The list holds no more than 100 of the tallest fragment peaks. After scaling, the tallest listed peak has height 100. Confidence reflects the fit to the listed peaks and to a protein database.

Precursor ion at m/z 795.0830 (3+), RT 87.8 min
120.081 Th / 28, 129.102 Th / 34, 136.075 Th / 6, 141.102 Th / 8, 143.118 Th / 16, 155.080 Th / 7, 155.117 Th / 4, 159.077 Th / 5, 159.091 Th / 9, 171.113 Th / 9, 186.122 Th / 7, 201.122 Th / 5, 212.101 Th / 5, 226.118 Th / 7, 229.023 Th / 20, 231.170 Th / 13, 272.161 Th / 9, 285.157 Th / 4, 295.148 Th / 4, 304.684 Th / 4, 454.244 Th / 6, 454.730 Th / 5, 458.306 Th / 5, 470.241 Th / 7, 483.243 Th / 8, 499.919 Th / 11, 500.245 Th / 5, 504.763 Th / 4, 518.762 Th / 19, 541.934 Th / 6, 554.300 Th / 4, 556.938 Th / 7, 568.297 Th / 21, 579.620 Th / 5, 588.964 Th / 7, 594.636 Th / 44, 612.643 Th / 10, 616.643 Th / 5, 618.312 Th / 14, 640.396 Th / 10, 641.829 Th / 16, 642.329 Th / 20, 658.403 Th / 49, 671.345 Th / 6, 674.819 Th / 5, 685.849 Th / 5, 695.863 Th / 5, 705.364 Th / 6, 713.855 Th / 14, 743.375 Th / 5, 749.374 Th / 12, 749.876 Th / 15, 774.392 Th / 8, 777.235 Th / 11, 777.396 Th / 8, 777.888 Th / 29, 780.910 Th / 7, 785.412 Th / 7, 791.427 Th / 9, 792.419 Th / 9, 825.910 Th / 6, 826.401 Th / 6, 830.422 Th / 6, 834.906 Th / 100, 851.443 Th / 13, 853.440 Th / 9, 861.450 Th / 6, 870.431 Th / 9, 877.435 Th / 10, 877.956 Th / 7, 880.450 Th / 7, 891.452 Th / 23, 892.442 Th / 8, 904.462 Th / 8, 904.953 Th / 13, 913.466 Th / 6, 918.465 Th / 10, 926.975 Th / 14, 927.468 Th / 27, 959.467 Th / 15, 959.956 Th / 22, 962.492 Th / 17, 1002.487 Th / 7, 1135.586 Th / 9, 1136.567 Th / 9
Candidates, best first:
1) KEQASH(+57.02)LGGAVFSGAGNIAAATGLV	35%
2) (+57.02)-KEQASHLGGAVFSGAGNIAAATGLV	20%
3) KE(+57.02)QASHLGGAVFSGAGNIAAATGLV	15%
4) K(+57.02)EQASHLGGAVFSGAGNIAAATGLV	5%
5) something unlisted	25%
The peaks do not settle the modification site.
Protein match: Beta-synuclein (SNCB, Q16143)
Residues: 60-84
Taxon: Homo sapiens
Precursor neutral mass: 2382.227 Da
Explained peaks (best match):
120.08 F immonium
231.17 y2
272.16 internal TGL
285.16 internal GNI
454.73 b8++
483.24 b9++
518.76 b10++
568.30 b11++
641.83 b12++
642.33 b12++ M+1
713.86 b14++
749.37 b15++
749.88 b15++ M+1
777.89 b16++
825.91 b17-H2O++
826.40 b17-NH3++
834.91 b17++
851.44 b7
891.45 b18++
918.47 b19-NH3++
926.98 b19++
962.49 b20++
1135.59 b11

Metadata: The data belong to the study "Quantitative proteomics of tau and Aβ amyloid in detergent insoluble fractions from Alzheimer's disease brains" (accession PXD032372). The sample derives from Homo sapiens. The sample: material: frontal cortex; clinical group: Alzheimer's disease. Protease for the digest: Lys-N. Run on Orbitrap Eclipse, fragmented with HCD.